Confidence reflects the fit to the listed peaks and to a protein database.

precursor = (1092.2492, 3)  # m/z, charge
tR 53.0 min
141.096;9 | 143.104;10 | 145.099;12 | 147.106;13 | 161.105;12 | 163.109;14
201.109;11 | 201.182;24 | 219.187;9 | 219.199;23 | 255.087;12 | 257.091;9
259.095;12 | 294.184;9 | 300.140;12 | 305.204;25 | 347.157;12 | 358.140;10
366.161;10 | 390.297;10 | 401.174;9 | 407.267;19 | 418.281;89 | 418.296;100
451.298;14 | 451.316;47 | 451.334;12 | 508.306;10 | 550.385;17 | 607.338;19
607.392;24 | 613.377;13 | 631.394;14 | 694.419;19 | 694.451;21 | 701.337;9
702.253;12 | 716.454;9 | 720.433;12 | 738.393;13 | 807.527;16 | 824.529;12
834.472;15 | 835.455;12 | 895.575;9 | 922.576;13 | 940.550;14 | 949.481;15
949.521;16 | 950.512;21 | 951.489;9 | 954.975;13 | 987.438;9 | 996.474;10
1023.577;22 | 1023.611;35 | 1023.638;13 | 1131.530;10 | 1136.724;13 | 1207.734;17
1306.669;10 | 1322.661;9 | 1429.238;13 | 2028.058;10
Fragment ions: int PPV = 294.184, int PME = 358.140, a1 = 390.297, int PPVL = 407.267, b1 = 418.296, y1 = 451.316, y2 = 550.385, y4 = 694.451, y5 = 807.527, b6 = 895.575, y15²⁺ = 954.975, y7 = 1023.611, y9 = 1207.734, y24²⁺ = 1429.238
Leading candidate: [iTRAQ8plex]-IPPVLAELNDPMEDNDAITDISGVK[iTRAQ8plex] - probable
Mass error: -0.2 ppm; Bonds covered: 9 of 24; Stretches of unproven order: P2-A6, E7-D10, P11-D16, A17-I18, T19-D20, S22-G23

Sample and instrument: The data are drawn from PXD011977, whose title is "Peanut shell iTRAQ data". This sample is of Arachis hypogaea origin. Sample conditions: run type: fraction series; material: shell; extract: high-pH reversed-phase peptide fraction; itraq channels: mixed treatment conditions. Proteins were proteolysed with trypsin. Run on TripleTOF 5600.